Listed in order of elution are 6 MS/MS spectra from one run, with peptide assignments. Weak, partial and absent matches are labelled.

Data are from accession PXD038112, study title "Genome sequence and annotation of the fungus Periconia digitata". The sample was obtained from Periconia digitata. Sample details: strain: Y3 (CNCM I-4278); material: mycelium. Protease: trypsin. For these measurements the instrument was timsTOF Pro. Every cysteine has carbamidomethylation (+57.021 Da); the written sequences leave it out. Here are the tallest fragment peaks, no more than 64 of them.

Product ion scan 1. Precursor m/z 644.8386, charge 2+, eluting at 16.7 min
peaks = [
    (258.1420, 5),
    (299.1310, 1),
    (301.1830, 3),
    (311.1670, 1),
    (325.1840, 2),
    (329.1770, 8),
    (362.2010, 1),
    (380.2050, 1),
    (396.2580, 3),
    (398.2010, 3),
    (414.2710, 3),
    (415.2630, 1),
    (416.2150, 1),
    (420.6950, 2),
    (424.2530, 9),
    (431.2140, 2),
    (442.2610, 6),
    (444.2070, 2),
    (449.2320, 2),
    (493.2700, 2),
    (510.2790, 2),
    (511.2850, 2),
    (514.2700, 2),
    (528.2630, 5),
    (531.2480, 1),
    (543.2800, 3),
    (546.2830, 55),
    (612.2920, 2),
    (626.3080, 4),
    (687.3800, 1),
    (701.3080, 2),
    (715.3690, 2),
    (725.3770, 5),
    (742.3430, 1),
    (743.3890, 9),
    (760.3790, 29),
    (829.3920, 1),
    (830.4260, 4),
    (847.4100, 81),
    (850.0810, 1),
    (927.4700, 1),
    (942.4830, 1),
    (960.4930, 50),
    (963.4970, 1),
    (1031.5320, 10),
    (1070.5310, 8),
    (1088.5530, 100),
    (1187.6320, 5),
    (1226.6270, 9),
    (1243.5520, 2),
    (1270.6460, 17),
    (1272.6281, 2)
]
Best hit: TVGALSDVPSNTK
Reliability: 99%
Modified residues: none
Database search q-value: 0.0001
Peptide ends: one end was not made by the enzyme
Fragment matches: 258.1420 is b3; 299.1310 is int PSN; 301.1830 is a4; 311.1670 is b4-H2O; 329.1770 is b4; 362.2010 is y3; 398.2010 is int VPSN; 414.2710 is a5; 424.2530 is b5-H2O; 442.2610 is b5; 449.2320 is y4; 511.2850 is b6-H2O; 546.2830 is y5; 626.3080 is b7-H2O; 725.3770 is b8-H2O; 743.3890 is b8; 760.3790 is y7; 829.3920 is y8-H2O; 847.4100 is y8; 927.4700 is b10; 942.4830 is y9-H2O; 960.4930 is y9; 1031.5320 is y10; 1070.5310 is y11-H2O; 1088.5530 is y11; 1187.6320 is y12

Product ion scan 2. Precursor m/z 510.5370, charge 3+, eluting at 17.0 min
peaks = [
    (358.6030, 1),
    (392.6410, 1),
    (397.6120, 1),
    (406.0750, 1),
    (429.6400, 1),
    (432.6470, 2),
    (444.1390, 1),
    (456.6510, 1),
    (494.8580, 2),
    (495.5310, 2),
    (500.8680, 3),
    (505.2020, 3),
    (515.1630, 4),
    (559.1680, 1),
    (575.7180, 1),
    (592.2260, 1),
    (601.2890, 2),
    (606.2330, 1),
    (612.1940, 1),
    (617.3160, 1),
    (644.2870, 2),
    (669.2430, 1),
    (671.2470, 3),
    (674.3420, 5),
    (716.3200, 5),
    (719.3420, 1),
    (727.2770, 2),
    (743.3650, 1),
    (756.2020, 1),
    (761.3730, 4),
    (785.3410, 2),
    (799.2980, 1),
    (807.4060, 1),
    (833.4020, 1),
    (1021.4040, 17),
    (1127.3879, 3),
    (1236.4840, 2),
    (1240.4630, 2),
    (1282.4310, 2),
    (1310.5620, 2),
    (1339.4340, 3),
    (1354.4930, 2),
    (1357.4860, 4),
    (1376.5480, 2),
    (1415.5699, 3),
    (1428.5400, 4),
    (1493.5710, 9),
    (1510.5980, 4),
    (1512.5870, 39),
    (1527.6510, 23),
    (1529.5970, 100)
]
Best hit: no confident match

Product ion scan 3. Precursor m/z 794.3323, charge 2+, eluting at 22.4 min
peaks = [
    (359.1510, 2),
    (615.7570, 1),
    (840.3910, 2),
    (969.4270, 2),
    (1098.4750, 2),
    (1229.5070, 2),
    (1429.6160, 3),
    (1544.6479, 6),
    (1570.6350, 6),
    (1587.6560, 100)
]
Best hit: (+43.01)-DTVMEECKEEFK
Reliability: 35%
Alternative assignments: other - 65%
Fragment matches: 359.1510 is b3; 840.3910 is y6; 969.4270 is y7; 1098.4750 is y8; 1229.5070 is y9; 1429.6160 is y11; 1587.6560 is p

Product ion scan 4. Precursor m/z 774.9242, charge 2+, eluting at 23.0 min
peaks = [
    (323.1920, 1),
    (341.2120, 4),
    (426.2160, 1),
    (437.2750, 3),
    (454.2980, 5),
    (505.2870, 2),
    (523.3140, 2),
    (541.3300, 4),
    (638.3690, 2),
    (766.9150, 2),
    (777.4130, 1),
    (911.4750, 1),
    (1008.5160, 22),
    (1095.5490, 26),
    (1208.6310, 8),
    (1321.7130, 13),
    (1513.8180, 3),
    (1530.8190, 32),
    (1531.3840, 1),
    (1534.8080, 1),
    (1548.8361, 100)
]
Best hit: QVLISPTGDVINHR
Reliability: 90%
Modified residues: none
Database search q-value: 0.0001
Peptide ends: one end was not made by the enzyme
Fragment matches: 341.2120 is b3; 426.2160 is y3; 437.2750 is b4-NH3; 454.2980 is b4; 523.3140 is b5-H2O; 541.3300 is b5; 638.3690 is y5; 911.4750 is b9; 1008.5160 is y9; 1095.5490 is y10; 1208.6310 is y11; 1321.7130 is y12; 1548.8361 is p

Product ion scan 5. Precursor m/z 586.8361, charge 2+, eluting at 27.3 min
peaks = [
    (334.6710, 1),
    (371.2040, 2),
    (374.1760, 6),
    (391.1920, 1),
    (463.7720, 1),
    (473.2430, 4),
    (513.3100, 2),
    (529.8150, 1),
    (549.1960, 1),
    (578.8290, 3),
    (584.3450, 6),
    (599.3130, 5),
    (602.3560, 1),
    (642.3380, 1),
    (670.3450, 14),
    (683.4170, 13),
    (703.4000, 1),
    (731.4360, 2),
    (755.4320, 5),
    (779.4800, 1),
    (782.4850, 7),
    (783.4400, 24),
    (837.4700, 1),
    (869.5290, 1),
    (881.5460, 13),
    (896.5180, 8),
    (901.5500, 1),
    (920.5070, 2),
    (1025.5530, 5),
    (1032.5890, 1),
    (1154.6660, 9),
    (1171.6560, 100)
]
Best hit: QYVVVAQLRP
Reliability: 99%
Modified residues: none
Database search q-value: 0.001
Peptide ends: one end was not made by the enzyme
Fragment matches: 374.1760 is b3-NH3; 391.1920 is b3; 473.2430 is b4-NH3; 513.3100 is y4; 584.3450 is y5; 683.4170 is y6; 782.4850 is y7; 881.5460 is y8

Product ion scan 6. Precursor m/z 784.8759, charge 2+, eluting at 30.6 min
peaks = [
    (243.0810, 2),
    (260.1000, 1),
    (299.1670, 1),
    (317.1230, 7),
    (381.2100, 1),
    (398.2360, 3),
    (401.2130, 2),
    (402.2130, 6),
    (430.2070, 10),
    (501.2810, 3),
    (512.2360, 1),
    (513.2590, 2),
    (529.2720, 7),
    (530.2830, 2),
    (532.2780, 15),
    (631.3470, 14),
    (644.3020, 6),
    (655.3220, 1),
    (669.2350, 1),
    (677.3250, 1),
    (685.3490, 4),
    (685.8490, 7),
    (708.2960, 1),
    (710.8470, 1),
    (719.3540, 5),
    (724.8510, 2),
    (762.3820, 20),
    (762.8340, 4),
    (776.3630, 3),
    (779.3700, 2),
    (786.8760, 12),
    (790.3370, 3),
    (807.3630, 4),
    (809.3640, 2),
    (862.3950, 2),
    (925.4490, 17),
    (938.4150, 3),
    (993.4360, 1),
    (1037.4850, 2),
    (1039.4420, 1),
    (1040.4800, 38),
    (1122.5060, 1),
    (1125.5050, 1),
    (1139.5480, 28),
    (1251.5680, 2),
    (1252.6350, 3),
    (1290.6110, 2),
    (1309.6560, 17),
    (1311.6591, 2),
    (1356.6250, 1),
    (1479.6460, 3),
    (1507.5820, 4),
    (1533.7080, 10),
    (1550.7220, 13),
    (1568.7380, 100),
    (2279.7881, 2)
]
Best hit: MQGLVDYMVTQQR
Reliability: 99%
Modified residues: none
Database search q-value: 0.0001
Peptide ends: one end was not made by the enzyme
Fragment matches: 243.0810 is b2-NH3; 260.1000 is b2; 299.1670 is int QGL; 317.1230 is b3; 398.2360 is int QGLV; 402.2130 is a4; 430.2070 is b4; 501.2810 is a5; 512.2360 is y8-NH3^2; 529.2720 is b5; 532.2780 is y4; 631.3470 is y5; 644.3020 is b6; 655.3220 is y11^2; 710.8470 is y12-NH3^2; 719.3540 is y12^2; 762.3820 is y6; 776.3630 is p-NH3^2; 779.3700 is a7; 790.3370 is b7-NH3; 807.3630 is b7; 925.4490 is y7; 938.4150 is b8; 1037.4850 is b9; 1040.4800 is y8; 1122.5060 is y9-NH3; 1139.5480 is y9; 1252.6350 is y10; 1309.6560 is y11; 1568.7380 is p